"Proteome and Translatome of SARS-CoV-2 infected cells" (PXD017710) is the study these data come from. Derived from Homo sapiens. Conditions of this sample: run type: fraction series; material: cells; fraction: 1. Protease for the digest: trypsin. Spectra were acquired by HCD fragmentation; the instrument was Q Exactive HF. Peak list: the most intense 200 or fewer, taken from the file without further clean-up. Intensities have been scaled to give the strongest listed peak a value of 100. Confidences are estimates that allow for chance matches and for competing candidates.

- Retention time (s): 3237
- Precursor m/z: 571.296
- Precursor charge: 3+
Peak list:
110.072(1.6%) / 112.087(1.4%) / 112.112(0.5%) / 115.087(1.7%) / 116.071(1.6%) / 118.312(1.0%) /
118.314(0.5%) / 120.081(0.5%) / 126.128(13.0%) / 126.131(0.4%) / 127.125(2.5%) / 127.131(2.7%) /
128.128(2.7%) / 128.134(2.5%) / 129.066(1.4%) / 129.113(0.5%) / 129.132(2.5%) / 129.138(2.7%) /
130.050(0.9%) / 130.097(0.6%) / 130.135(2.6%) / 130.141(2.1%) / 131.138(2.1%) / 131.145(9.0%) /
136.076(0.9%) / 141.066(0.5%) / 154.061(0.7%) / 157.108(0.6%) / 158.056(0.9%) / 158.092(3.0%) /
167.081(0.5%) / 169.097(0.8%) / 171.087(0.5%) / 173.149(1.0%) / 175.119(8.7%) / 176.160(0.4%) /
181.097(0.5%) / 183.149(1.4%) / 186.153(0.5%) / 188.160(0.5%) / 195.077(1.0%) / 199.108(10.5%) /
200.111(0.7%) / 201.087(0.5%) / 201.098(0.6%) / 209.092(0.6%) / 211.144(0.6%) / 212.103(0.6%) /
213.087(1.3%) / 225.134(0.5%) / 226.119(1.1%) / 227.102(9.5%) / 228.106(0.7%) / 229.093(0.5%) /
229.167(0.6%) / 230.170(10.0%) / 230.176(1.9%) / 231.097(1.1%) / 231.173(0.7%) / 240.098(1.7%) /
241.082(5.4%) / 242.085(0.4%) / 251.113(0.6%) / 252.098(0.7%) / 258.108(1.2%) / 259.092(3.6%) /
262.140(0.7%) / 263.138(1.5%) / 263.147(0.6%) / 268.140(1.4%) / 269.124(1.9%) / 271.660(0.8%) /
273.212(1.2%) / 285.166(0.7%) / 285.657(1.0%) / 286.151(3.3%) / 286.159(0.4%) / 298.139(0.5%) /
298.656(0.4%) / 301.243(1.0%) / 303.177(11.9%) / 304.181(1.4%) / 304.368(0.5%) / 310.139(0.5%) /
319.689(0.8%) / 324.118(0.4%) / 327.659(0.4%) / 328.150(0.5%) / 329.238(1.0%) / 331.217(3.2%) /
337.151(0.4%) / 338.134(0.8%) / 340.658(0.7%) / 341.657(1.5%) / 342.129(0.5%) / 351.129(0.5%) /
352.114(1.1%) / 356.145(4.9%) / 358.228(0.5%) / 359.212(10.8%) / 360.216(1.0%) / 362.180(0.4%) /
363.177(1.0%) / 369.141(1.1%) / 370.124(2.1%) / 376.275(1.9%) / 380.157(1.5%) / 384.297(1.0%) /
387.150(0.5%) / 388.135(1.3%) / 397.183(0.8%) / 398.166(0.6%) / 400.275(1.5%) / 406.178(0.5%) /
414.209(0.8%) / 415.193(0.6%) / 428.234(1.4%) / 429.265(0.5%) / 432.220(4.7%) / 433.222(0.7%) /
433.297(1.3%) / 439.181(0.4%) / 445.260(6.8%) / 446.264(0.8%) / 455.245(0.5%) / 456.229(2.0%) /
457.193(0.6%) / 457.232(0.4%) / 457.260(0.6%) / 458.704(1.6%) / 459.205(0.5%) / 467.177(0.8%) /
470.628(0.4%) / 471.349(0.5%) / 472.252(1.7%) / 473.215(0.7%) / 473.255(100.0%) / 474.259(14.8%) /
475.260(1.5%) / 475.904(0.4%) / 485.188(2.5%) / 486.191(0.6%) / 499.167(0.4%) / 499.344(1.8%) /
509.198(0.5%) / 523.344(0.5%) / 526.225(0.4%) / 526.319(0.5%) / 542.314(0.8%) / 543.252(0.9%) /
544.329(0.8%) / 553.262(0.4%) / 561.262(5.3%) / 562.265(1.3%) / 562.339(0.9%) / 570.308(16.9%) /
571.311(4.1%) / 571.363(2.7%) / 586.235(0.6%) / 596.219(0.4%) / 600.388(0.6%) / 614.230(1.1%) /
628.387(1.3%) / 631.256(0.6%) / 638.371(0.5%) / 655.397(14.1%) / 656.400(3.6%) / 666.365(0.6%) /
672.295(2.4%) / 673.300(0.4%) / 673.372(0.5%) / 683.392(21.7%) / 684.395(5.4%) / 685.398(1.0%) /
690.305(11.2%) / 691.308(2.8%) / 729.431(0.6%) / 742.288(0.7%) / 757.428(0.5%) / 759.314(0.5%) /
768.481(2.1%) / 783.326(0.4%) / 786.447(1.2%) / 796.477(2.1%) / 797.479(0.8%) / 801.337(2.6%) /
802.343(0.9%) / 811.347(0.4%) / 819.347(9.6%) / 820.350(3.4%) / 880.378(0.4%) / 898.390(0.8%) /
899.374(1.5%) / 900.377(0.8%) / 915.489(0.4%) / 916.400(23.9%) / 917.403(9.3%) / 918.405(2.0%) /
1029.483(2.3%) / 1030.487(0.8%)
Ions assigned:
b2: 473.255
y7: 916.400
b4: 683.392
b2 M+1: 474.259
a4: 655.397
tag reporter: 126.128
y2: 303.177
y5: 690.305
b1: 359.212
int. PE-CO: 199.108
intact tag: 230.170
y6: 819.347
int. PE: 227.102
y7 M+1: 917.403
tag reporter: 131.145
y1: 175.119
a2: 445.260
int. EE-H2O: 241.082
b4 M+1: 684.395
y4: 561.262
int. PEE: 356.145
y3: 432.220
a4 M+1: 656.400
int. EE: 259.092
y6 M+1: 820.350
y2-NH3: 286.151
a1: 331.217
y1-NH3: 158.092
y5 M+1: 691.308
tag reporter: 127.131
tag reporter: 129.138
tag reporter: 128.128
y6-H2O: 801.337
tag reporter: 130.135
int. PEEE: 485.188
tag reporter: 129.132
tag reporter: 128.134
tag reporter: 127.125
y5-H2O: 672.295
y8: 1029.483
int. EEE-H2O: 370.124
b5: 796.477
tag reporter: 131.138
a5: 768.481
tag reporter: 130.141
b2-NH3: 456.229
y7 M+2: 918.405
int. EQ-H2O: 240.098
y7++: 458.704
y7-NH3: 899.374
b2 M+2: 475.260
immonium R-NH3: 112.087
y2 M+1: 304.181
int. PL-CO: 183.149
y4 M+1: 562.265
int. EEE: 388.135
int. EQ: 258.108
int. PEEEE: 614.230
int. EE-CO: 231.097
int. EEQ-H2O: 369.141
b4 M+2: 685.398
b1 M+1: 360.216
y4-H2O: 543.252
y6-H2O M+1: 802.343
a3: 542.314
y7-NH3 M+1: 900.377
y8 M+1: 1030.487
b5 M+1: 797.479
a2 M+1: 446.264
y3-H2O: 414.209
int. PEE-H2O: 338.134
y7-H2O: 898.390
int. PE M+1: 228.106
y2-H2O: 285.166
int. PE-CO M+1: 200.111
int. PEEEEQ: 742.288
intact tag M+1: 231.173
y3 M+1: 433.222
int. PE-H2O: 209.092
y3-NH3: 415.193
y1-H2O: 157.108
int. PEEE M+1: 486.191
b4-NH3: 666.365
int. NP: 212.103
int. PL: 211.144
b2-H2O: 455.245
y7++ M+1: 459.205
immonium R: 129.113
int. EEQ: 387.150
int. EE-H2O M+1: 242.085
y5-H2O M+1: 673.300
tag reporter: 126.131
b2-NH3 M+1: 457.232
Suggested sequence: [TMT6plex]-ENPLLPEEEEQR [99%]
Modified residues: a TMT 6/10/11-plex tag on the N-terminus
Monoisotopic mass: 1710.8627 Da
Share of listed intensity explained: 80%
Backbone bonds with an ion: 10 of 11
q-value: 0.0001
Organism: Homo sapiens
Neutral mass: 1710.866 Da